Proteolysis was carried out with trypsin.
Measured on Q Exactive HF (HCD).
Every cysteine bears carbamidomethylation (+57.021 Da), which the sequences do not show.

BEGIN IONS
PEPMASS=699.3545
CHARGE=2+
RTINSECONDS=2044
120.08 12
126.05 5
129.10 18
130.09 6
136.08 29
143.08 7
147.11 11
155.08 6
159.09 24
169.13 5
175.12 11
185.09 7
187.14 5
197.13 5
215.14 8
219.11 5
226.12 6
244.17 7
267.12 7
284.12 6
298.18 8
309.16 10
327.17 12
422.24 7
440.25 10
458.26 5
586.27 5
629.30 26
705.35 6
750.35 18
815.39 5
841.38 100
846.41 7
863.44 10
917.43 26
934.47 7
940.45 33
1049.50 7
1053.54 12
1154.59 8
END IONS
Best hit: AATTLVPDAYGYR
How sure: secure, 99%
Chemical formula: C63H96N16O20
Calculated mass: 1396.6987 Da
Precursor error: -3.0 ppm
Explained intensity: 56%
Backbone bonds with an ion: 7 of 12
Order not fixed by the main ion series: P7-D8, A9-Y12
Assigned peaks: y7 (841.38), y8 (940.45), immonium Y (136.08), y5 (629.30), y9 (1053.54), b4-H2O (327.17), y1 (175.12), b5-H2O (440.25), TL internal (215.14), y10 (1154.59), b2 (143.08), PDA internal (284.12), b3-H2O (226.12), VP internal (197.13), TL-CO internal (187.14), b5 (458.26), VP-CO internal (169.13)